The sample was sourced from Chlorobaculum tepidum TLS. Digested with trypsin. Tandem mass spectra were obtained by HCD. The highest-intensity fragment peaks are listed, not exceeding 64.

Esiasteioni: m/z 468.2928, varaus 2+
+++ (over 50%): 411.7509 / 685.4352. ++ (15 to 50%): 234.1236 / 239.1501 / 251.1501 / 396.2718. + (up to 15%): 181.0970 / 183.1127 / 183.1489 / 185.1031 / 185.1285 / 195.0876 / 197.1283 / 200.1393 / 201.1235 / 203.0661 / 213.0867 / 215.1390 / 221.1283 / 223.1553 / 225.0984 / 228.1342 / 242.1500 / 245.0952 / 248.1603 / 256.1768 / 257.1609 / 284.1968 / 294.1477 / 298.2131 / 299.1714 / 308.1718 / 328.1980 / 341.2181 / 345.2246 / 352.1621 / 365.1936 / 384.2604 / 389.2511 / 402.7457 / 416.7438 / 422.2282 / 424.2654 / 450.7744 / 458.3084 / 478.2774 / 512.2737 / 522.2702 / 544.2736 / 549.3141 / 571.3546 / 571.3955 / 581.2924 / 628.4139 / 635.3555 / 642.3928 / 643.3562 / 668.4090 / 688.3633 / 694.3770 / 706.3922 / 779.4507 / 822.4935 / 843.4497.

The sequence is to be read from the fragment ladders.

Converting the precursor at m/z 468.2928 (2+) to neutral mass gives 934.571 Da.

y series, read from the C-terminus, starting from water plus a proton (19.018):
y 345.2246: +326.2068 = a gap that this step does not resolve
y 458.3084: +113.0838 = L/I
y 571.3955: +113.0871 = L/I
y 628.4139: +57.0184 = G
y 685.4352: +57.0213 = G
y 822.4935: +137.0583 = H
Taking the last y ion from MH+ leaves 113.08 = L/I

The b series goes from the N-terminus, and its starting value is a proton (1.007):
b2 251.1501: +250.1428 = maybe H + L/I; order not shown
b3 308.1718: +57.0217 = G
b4 365.1936: +57.0218 = G
b5 478.2774: +113.0838 = L/I

Result: LHGGLL[gap 326.2068], incomplete where a mass is shown. Mass does not tell L from I, so L stands for either.

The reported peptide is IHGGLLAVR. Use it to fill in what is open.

Gap 326.2068 -> AVR (326.207)
The whole peptide comes to 934.571 Da, against 934.571 measured.

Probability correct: 99%
Explained peaks: 185.1285 int. LA, 195.0876 int. HG, 223.1553 a2+, 228.1342 int. GGL, 251.1501 b2+, 256.1768 y2-H2O+, 257.1609 y2-NH3+, 284.1968 int. GLL, 298.2131 int. LLA, 308.1718 b3+, 328.1980 y3-NH3+, 341.2181 int. GGLL, 345.2246 y3+, 365.1936 b4+, 411.7509 y8++, 458.3084 y4+, 478.2774 b5+, 571.3955 y5+, 628.4139 y6+, 668.4090 y7-NH3+, 685.4352 y7+, 822.4935 y8+